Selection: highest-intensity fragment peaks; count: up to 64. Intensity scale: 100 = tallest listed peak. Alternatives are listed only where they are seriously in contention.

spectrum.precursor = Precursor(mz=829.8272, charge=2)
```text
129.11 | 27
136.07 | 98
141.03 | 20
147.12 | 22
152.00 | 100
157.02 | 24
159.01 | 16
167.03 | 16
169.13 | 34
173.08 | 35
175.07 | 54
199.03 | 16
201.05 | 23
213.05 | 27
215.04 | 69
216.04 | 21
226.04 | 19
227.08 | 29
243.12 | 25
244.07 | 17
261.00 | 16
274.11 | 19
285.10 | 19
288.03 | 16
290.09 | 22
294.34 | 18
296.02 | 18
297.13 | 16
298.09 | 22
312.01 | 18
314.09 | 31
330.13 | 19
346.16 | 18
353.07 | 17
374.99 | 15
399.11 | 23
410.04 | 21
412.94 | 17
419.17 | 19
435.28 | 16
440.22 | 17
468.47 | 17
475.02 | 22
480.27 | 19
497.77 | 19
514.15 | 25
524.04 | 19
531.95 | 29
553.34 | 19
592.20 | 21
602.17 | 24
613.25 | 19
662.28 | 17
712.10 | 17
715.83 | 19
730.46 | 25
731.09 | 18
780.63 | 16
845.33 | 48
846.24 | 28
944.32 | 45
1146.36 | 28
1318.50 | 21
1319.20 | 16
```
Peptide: LEGDSDVDS(+79.97)ELEDR (confident, 99%)
PTMs: phosphorylation on S9 | Elemental formula: C62H100N17O34P | Error: +2.5 ppm | Protein: Unconventional myosin-XVIIIa (Myo18a, Q9JMH9) | Species: Mus musculus | Measured neutral mass: 1657.640 Da | Stretches of unproven order: L1-E2, G3-L11
Explained peaks:
175.07  y1
290.09  y2
419.17  y3
243.12  b2
157.02  y1-H2O
514.15  y4-H2O
730.46  y6-H3PO4
845.33  y7-H3PO4
944.32  y8-H3PO4
1146.36  y10-H3PO4
1318.50  y12-H3PO4
215.04  a2
846.24  y7-H3PO4 isotope

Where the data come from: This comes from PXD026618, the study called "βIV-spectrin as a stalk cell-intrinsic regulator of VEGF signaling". The sample was taken from Mus musculus. Sample conditions: material: endothelial cells; extract: phosphopeptide enrichment, TiO2. For these measurements the instrument was Orbitrap Fusion Lumos. Low-resolution MS/MS; allow 0.5 m/z on fragment masses.